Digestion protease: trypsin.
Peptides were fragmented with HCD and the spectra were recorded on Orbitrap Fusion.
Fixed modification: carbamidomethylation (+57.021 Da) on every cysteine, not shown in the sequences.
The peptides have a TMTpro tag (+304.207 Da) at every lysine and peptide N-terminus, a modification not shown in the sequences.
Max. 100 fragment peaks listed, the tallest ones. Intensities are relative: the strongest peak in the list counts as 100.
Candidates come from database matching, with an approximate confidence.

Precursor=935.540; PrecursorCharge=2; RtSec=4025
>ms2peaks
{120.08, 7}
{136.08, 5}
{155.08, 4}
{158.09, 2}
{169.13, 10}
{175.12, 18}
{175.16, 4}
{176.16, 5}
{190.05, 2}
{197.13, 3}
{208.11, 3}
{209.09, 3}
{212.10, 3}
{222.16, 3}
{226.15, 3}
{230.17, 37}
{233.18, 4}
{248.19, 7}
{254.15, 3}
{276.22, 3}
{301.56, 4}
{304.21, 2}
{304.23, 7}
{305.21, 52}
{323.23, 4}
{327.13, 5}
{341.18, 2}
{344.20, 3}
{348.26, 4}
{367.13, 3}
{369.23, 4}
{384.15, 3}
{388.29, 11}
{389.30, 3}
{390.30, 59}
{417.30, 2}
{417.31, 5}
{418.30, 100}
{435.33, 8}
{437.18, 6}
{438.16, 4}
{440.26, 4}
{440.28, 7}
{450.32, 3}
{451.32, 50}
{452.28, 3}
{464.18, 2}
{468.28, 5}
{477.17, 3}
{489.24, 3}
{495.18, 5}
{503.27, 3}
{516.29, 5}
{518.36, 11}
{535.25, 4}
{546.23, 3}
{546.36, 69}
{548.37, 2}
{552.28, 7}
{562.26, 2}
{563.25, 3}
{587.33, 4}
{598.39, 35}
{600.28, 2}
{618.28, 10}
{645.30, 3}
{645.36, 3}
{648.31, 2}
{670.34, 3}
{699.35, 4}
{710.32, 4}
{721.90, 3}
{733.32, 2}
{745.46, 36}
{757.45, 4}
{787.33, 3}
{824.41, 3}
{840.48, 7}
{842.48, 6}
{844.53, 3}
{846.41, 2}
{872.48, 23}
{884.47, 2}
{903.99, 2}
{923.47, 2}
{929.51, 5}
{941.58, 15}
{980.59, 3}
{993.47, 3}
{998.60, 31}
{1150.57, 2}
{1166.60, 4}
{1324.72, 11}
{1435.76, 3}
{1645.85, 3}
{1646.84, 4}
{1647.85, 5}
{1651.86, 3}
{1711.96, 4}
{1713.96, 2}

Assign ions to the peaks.
- y1, 451.32
- y2, 598.39
- y3, 745.46
- y4, 844.53
- y5, 941.58
- y6, 998.60
- y9, 1324.72
- b1, 418.30
- b2, 546.36
- b4, 757.45
- b5, 872.48
- b6, 929.51
- y10-NH3, 1435.76
- a1, 390.30
- a2, 518.36
- internal GP, 155.08
- internal PV-CO, 169.13
- internal PV, 197.13
- internal PN, 212.10
- internal GPV, 254.15
- internal PND, 327.13
- internal PVF, 344.20
- internal PNDG, 384.15
- imm F, 120.08
- cleaved tag, 305.21

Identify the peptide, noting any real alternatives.
IQPNDGPVFFK, probability 99%

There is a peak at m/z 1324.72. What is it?
The identity of the m/z 1324.72 peak is y9: the last 9 residues (PNDGPVFFK), charge 1+.

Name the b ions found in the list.
b1, b2, b4, b5 and b6.